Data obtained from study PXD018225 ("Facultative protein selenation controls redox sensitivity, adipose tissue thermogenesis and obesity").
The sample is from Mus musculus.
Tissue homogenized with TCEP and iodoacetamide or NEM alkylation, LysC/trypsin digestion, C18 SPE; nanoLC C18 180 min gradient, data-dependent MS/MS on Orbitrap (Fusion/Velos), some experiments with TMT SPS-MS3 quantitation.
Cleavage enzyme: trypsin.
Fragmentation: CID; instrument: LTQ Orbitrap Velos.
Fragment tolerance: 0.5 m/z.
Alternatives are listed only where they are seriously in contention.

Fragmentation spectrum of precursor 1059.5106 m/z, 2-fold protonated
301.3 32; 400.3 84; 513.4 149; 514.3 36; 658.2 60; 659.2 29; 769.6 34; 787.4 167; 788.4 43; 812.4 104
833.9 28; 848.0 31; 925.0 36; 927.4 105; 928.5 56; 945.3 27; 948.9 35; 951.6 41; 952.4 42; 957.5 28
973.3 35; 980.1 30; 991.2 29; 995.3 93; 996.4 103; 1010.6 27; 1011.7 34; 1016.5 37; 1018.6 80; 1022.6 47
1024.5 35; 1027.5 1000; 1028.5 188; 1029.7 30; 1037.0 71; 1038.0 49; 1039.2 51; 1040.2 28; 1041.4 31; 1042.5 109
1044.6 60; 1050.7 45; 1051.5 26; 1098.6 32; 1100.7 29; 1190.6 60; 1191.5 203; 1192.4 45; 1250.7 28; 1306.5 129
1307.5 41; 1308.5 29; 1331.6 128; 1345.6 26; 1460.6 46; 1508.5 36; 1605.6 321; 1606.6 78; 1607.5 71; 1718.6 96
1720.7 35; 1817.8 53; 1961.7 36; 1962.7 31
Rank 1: [TMT6plex]-AVLPSDDFAADESC[Nethylmaleimide]APR
How sure: very strong, 99%
Could also be: none close
Modifications: a TMT 6/10/11-plex tag on the N-terminus and N-ethylmaleimide on C14; Formula: C88[13C]4H141N22[15N]O32S; Share of listed intensity explained: 67%; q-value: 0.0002; Neutral mass: 2117.007 Da; Stretches of unproven order: S5-D6, F8-A9, A10-D11, S13-R17
Peaks accounted for:
  301.3 b1+
  400.3 b2+
  513.4 b3+
  514.3 b3+ M+1
  658.2 y5+
  659.2 y5+ M+1
  787.4 y6+
  788.4 y6+ M+1
  812.4 b6+
  927.4 b7+
  928.5 b7+ M+1
  973.3 y8+
  1027.5 y9-NH3+
  1028.5 y9-NH3+ M+1
  1050.7 precursor-H2O++
  1191.5 y10+
  1192.4 y10+ M+1
  1306.5 y11+
  1307.5 y11+ M+1
  1331.6 b11+
  1460.6 b12+
  1508.5 y13+
  1605.6 y14+
  1606.6 y14+ M+1
  1718.6 y15+
  1817.8 y16+